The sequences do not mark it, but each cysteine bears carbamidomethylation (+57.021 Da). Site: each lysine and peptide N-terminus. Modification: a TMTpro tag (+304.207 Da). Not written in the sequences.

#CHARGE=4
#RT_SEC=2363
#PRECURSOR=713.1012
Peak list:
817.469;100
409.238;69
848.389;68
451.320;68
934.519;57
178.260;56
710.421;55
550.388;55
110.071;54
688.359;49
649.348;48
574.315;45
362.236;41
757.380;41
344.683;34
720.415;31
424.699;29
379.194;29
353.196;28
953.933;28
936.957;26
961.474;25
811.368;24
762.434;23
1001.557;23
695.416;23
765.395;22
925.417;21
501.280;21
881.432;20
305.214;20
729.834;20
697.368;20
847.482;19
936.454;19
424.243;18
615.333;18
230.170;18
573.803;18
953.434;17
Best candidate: GPDNCIQCAHYIDGPHCVK
Assignment confidence: 0.99
Molecular formula: C109[13C]14H191N31[15N]4O36S3 | Calculated mass: 2848.3704 Da | Precursor mass error: +1.8 ppm | Share of listed intensity explained: 49% | Cleavages seen: 13 of 18 | Source protein: Epidermal growth factor receptor (Egfr, Q01279) | Protein positions: 575-593 | Observed mass: 2848.376 Da | Order not shown by the fragments: P2-D3, Q7-A9, H10-Y11, I12-D13
Fragment matches:
- y1, 451.320
- y2, 550.388
- y3, 710.421
- y4, 847.482
- y4++, 424.243
- y6, 1001.557
- y6++, 501.280
- y8++, 615.333
- y10++, 765.395
- b1, 362.236
- b3, 574.315
- b4, 688.359
- b5, 848.389
- b6, 961.474
- b14++, 953.434
- y13-NH3++, 936.454
- imm. H, 110.071
- whole tag, 305.214
- y13-NH3++ isotope, 936.957
- b14++ isotope, 953.933

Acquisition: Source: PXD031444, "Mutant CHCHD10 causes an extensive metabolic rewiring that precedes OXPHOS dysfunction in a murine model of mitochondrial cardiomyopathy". Sample organism: Mus musculus. Conditions of this sample: material: heart. The peptides come from proteins digested with trypsin. Precursors were fragmented using HCD; instrument: Orbitrap Fusion Lumos.